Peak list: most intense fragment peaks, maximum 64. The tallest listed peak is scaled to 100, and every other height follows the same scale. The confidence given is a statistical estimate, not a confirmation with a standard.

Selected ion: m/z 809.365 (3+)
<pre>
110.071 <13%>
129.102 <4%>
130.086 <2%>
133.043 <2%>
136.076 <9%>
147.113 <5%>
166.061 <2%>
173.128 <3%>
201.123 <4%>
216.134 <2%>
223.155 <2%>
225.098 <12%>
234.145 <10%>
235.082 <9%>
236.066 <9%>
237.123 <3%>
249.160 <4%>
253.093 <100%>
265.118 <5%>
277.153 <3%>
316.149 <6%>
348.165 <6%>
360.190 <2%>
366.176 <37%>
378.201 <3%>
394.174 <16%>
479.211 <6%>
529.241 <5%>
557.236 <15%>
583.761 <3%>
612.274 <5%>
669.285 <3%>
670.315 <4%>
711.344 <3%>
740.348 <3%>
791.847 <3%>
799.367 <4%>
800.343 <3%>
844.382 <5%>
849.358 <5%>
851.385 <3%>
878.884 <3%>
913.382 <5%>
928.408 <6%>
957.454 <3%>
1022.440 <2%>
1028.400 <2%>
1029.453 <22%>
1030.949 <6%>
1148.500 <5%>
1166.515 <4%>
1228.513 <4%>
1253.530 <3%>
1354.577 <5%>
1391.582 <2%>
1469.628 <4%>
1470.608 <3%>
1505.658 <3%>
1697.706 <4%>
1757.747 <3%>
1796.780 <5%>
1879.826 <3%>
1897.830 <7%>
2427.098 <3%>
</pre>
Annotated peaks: 110.07: imm(H), 129.10: y1-H2O, 130.09: y1-NH3, 133.04: imm(C(cam)), 136.08: imm(Y), 147.11: y1, 173.13: internal TV-CO, 201.12: internal TV, 216.13: y2-H2O, 225.10: a2, 234.15: y2, 235.08: b2-H2O, 237.12: internal YT-CO, 249.16: internal IY-CO, 253.09: b2, 265.12: internal YT, 277.15: internal IY, 316.15: internal TVD, 348.17: b3-H2O, 360.19: internal IYT-H2O, 366.18: b3, 378.20: internal IYT, 394.17: y3, 479.21: internal YTVD, 529.24: b4, 557.24: y4, 583.76: y9^2, 612.27: b5-H2O, 669.29: y11-NH3^2, 670.32: y5, 711.34: b6-H2O, 791.85: y13^2, 799.37: y6, 844.38: b7, 849.36: y14^2, 878.88: b15^2, 928.41: y7, 957.45: b8, 1022.44: y17-NH3^2, 1029.45: y8, 1030.95: y17^2, 1148.50: y9-H2O, 1166.52: y9, 1253.53: y10, 1354.58: y11, 1469.63: y12, 1697.71: y14, 1796.78: y15, 1879.83: y16-H2O, 1897.83: y16
Top candidate: DHIYTVDIDTSHTEEIYC(+57.02)SK (0.99)
Modifications: carbamidomethylation on C18
Calculated mass: 2425.0744 Da
Bonds covered: 18 of 19
Neutral mass: 2425.073 Da

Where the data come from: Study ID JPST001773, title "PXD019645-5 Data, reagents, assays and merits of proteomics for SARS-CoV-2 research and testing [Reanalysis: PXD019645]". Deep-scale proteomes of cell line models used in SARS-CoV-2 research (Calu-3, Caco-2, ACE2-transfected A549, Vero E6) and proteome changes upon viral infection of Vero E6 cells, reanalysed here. Proteolysis: trypsin. Note that the instrument was Orbitrap Fusion Lumos.